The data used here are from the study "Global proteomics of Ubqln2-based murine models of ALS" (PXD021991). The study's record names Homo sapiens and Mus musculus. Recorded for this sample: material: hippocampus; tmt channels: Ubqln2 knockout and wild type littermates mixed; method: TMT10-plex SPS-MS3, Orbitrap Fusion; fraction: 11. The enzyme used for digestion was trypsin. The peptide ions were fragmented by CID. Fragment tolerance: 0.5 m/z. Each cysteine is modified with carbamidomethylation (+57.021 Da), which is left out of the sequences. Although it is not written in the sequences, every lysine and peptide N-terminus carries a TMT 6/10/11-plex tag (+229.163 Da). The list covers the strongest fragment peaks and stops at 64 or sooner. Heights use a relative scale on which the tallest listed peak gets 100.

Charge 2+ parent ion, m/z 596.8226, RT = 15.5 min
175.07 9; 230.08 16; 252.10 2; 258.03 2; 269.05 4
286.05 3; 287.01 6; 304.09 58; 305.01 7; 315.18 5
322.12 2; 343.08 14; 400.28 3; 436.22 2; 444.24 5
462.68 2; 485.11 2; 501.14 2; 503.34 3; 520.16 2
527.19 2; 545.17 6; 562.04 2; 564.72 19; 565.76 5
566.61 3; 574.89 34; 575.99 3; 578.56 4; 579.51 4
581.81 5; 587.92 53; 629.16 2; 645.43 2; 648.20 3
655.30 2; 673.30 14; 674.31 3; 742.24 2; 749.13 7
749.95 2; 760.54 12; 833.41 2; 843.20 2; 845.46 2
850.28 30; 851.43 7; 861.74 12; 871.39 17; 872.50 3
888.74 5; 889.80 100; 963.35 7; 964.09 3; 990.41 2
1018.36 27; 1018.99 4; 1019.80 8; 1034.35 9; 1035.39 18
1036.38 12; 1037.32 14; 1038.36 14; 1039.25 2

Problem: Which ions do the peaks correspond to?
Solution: 175.07 y1 | 304.09 y2 | 520.16 y4 | 648.20 y5 | 749.13 y6 | 850.28 y7 | 343.08 b1 | 444.24 b2 | 545.17 b3 | 673.30 b4 | 760.54 b5 | 1018.36 b7 | 286.05 y2-H2O | 287.01 y2-NH3 | 527.19 b3-H2O | 655.30 b4-H2O | 742.24 b5-H2O | 871.39 b6-H2O | 315.18 a1 | 990.41 a7 | 587.92 precursor-H2O++ | 674.31 b4 iso1 | 749.95 y6 iso1 | 851.43 y7 iso1

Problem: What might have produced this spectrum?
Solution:
- LTTQSEER | very high

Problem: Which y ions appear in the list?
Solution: y1, y2, y4, y5, y6 and y7.